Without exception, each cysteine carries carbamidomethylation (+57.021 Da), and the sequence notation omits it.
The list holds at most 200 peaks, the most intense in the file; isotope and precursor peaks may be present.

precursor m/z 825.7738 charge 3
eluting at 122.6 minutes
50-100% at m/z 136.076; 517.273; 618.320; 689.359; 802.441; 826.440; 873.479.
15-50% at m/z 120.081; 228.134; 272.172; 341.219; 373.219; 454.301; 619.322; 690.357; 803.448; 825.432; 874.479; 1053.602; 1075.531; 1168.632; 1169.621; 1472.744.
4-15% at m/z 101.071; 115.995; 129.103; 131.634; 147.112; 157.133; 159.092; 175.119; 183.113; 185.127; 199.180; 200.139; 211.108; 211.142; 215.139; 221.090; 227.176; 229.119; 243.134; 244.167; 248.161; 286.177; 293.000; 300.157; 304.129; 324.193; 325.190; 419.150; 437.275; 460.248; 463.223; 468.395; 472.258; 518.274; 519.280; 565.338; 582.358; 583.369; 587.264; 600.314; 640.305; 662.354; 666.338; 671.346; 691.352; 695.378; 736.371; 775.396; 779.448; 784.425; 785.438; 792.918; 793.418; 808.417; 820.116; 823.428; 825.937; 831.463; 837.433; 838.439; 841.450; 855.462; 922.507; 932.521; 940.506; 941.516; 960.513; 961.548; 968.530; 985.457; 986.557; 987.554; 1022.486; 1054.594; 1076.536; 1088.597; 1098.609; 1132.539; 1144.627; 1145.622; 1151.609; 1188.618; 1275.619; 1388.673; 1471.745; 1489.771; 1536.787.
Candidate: QVLLQDGSVLDYGTLALATGSTPR [secure, 99%]
Chemical formula: C108H179N29O37; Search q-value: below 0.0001; Residues whose order the peaks leave open: Q1-V2, D6-S8, G13-T14
Peak labels: y1 (175.119), y2 (272.172), y3 (373.219), y4 (460.248), y5 (517.273), y6 (618.320), y7 (689.359), y8 (802.441), y9 (873.479), y10 (986.557), y12 (1144.627), b2 (228.134), b3 (341.219), b4 (454.301), b5 (582.358), b8 (841.450), b9 (940.506), b10 (1053.602), b11 (1168.632), b14 (1489.771), y6-H2O (600.314), y7-H2O (671.346), y8-H2O (784.425), y9-H2O (855.462), b2-NH3 (211.108), b3-NH3 (324.193), b4-NH3 (437.275), b5-NH3 (565.338), b8-H2O (823.428), b9-H2O (922.507), b11-NH3 (1151.609), b14-H2O (1471.745), b14-NH3 (1472.744), a1 (101.071), a2 (200.139), LA-CO internal (157.133), LA internal (185.127), LL-CO internal (199.180), TL internal (215.139), YG internal (221.090), LL internal (227.176), LD internal (229.119), TLA internal (286.177), Imm-Y (136.076), y5 isotope (518.274), y5 2nd isotope (519.280), y6 isotope (619.322), y7 isotope (690.357), y8 isotope (803.448), y9 isotope (874.479), b9 isotope (941.516), y10 isotope (987.554), y12 isotope (1145.622)

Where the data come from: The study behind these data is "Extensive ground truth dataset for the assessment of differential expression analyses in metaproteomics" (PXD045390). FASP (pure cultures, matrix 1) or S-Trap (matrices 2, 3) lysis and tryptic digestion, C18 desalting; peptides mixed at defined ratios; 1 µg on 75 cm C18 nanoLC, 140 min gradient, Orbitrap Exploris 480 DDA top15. The proteins had been digested by trypsin. Recorded with HCD fragmentation (instrument: Orbitrap Exploris 480).